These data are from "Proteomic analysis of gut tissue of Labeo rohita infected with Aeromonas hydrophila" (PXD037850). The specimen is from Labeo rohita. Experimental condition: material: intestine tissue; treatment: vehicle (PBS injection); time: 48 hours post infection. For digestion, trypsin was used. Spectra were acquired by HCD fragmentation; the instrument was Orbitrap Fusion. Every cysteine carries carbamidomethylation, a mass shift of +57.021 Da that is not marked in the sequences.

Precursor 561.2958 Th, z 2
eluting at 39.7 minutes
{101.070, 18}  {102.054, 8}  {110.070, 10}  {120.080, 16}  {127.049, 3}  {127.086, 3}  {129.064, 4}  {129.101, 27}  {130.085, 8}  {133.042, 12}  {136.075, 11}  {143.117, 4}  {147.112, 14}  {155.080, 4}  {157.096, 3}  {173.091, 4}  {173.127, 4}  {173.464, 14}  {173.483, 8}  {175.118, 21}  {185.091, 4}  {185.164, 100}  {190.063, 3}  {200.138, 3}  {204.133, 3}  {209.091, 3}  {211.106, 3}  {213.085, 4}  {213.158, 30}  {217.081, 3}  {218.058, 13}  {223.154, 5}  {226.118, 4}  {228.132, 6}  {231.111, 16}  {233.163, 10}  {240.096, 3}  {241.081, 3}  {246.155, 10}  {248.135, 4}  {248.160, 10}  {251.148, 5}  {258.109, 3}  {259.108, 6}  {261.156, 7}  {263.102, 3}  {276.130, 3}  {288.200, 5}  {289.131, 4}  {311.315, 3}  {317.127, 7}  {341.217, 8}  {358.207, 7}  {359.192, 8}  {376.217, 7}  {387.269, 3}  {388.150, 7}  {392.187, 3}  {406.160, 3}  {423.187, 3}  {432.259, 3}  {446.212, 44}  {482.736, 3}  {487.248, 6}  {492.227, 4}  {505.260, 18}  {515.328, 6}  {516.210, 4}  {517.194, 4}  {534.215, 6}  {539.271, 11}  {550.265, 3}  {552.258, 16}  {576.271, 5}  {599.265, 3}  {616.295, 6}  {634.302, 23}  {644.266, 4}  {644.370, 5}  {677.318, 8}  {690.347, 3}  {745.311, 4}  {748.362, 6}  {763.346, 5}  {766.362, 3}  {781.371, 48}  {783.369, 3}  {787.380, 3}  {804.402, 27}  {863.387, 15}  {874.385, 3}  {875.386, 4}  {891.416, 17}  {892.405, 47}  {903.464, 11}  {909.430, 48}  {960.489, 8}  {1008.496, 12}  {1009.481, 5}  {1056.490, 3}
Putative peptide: LVQFEEQTK [99%]
Formula: C50H80N12O17
Intensity explained: 56%
Bonds covered: 8 of 8
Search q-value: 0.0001
Taxon: Labeo rohita
Order not shown by the fragments: none
Peak annotations:
  101.070 imm Q
  102.054 imm E
  120.080 imm F
  129.101 y1-H2O
  130.085 y1-NH3
  147.112 y1
  185.164 a2
  200.138 internal-VQ-CO
  213.158 b2
  228.132 internal-VQ
  240.096 internal-EQ-H2O
  248.160 y2
  258.109 internal-EQ
  341.217 b3
  358.207 y3-H2O
  359.192 y3-NH3
  376.217 y3
  388.150 internal-FEE-H2O
  406.160 internal-FEE
  446.212 y7-H2O(2+)
  487.248 y4-H2O
  505.260 y4
  534.215 internal-QFEE
  616.295 y5-H2O
  634.302 y5
  781.371 y6
  891.416 y7-H2O
  892.405 y7-NH3
  909.430 y7
  1008.496 y8